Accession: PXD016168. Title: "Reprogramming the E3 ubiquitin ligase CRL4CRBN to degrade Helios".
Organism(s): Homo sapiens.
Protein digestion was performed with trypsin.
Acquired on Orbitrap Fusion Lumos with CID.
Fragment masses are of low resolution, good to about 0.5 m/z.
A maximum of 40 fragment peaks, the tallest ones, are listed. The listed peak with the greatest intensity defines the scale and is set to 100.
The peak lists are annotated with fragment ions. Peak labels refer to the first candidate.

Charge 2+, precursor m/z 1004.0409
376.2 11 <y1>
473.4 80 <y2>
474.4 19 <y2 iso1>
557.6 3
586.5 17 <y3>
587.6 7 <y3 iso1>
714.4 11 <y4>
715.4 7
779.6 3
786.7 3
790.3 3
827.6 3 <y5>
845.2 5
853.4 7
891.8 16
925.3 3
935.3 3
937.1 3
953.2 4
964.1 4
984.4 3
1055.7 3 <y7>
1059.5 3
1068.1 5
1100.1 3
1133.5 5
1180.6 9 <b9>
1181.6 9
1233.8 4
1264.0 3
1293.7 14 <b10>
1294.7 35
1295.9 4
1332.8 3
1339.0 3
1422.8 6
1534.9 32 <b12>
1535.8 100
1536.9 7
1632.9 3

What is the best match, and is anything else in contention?
(ac)-MEPEFLYDLLQLPK(tmt)
Certainty: 99%

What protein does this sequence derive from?
Gamma-parvin (PARVG, Q9HBI0), residues 1 to 14.